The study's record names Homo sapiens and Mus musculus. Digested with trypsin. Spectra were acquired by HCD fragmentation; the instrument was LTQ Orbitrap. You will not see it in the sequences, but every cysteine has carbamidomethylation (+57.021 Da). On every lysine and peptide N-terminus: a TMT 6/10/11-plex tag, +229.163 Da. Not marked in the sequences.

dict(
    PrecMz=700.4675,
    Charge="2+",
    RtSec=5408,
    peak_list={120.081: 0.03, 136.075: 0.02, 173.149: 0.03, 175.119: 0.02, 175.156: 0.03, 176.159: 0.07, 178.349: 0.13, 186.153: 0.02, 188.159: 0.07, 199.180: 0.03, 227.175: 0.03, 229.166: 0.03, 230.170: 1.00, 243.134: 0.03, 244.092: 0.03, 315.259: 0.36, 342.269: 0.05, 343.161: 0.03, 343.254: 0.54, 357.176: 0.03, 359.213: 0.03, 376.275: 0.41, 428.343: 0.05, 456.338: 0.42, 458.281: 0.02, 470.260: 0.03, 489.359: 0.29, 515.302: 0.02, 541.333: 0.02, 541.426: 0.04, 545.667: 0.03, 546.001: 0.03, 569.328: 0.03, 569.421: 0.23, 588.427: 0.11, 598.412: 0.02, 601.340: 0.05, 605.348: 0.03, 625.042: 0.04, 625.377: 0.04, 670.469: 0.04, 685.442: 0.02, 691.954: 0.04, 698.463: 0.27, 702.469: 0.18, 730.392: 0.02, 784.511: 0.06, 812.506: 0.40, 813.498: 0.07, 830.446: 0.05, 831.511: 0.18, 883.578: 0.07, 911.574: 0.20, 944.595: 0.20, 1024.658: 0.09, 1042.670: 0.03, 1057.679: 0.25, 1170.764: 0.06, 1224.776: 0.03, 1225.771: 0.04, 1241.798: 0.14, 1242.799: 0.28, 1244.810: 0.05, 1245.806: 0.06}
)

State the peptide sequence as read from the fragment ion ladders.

With a charge of 2+, the precursor at m/z 700.4675 amounts to 1398.920 Da as a neutral molecule.

Take water plus a proton (19.018) as the start and read the y series from the C-terminus:
y1 376.275: +357.257 = K(+229.16)
y2 489.359: +113.084 = L/I
y3 588.427: +99.068 = V
y4 702.469: +114.042 = N
y5 831.511: +129.042 = E
y6 944.595: +113.084 = L/I
y7 1057.679: +113.084 = L/I
What remains between the final y ion and the whole peptide (MH+)? 342.25 = L/I with the terminal +229.16

b series from the N-terminal end, starting value H+ (1.007):
b1 343.254: +342.247 = L/I with the terminal +229.16
b2 456.338: +113.084 = L/I
b3 569.421: +113.083 = L/I
b4 698.463: +129.042 = E
b5 812.506: +114.043 = N
b6 911.574: +99.068 = V
b7 1024.658: +113.084 = L/I
The whole peptide (MH+ - H2O) lies 357.26 above the last b ion, matching K(+229.16)

Answer: the peptide is ILLENVLK, with calculated mass 1398.922 Da. The steps do not tell L from I, so the letters chosen there are not shown by the ladders.

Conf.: very strong
Fragment matches:
* 230.170 = tag ion
* 343.254 = b1
* 456.338 = b2
* 376.275 = y1
* 812.506 = b5
* 315.259 = a1
* 489.359 = y2
* 698.463 = b4
* 1057.679 = y7
* 569.421 = b3
* 911.574 = b6
* 944.595 = y6
* 702.469 = y4
* 831.511 = y5
* 588.427 = y3
* 1024.658 = b7
* 813.498 = y5-18
* 883.578 = a6
* 784.511 = a5
* 428.343 = a2
* 691.954 = prec-17^2
* 670.469 = a4
* 541.426 = a3
* 227.175 = int(LL)
* 357.176 = int(LEN)
* 199.180 = int(LL-28)
* 343.161 = int(ENV)
* 243.134 = int(LE)
* 244.092 = int(EN)
* 470.260 = int(LLEN)
* 685.442 = y4-17